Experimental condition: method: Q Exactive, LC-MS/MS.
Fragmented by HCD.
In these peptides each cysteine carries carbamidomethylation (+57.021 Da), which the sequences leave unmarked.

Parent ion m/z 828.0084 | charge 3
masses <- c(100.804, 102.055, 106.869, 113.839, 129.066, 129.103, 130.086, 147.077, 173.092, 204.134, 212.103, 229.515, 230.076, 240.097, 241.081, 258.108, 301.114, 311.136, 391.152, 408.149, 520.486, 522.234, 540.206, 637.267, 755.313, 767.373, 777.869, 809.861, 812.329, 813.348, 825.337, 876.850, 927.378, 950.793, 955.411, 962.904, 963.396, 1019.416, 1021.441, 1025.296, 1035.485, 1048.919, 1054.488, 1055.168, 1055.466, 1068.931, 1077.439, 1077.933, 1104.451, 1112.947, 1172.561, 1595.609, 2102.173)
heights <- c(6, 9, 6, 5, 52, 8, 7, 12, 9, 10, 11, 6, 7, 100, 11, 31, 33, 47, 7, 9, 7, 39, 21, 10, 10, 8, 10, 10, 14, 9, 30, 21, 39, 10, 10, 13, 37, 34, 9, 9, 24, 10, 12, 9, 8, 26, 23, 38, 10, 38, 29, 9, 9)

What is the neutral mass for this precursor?
It comes to 2481.003 Da, via (m/z − 1.00728) × 3.

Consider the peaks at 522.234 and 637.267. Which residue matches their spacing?
They sit 115.033 apart, and that matches aspartate (D) (residue mass 115.027).

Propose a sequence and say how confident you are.
EQAGGDATENFEDVGHSTDAREM[Oxidation]
Estimated confidence: 0.99
Lower-ranked matches: -

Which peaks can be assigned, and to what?
a1+ 102.055, int. AG 129.066, int. AT 173.092, int. GGD 230.076, b2-H2O+ 240.097, b2-NH3+ 241.081, b2+ 258.108, int. AGGD 301.114, b3-H2O+ 311.136, y4+ 522.234, b6-H2O+ 540.206, y5+ 637.267, y13++ 755.313, y14++ 812.329, y7+ 825.337, y15++ 876.850, y16++ 927.378, y9-CH4SO+ 955.411, y17++ 962.904, y9+ 1019.416, y19++ 1048.919, y10-CH4SO+ 1054.488, y20-NH3++ 1068.931, y20++ 1077.439, y20++ isotope 1077.933, y21-NH3++ 1104.451, y21++ 1112.947

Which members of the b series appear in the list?
b2.

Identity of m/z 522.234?
That peak, m/z 522.234, is y4+: the last 4 residues (AREM), charge 1+.

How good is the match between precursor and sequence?
By calculation the m/z is 828.0068, which means an error of +1.9 ppm.

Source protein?
Cytochrome b5 (CYB5A, P00167), residues 53 to 75.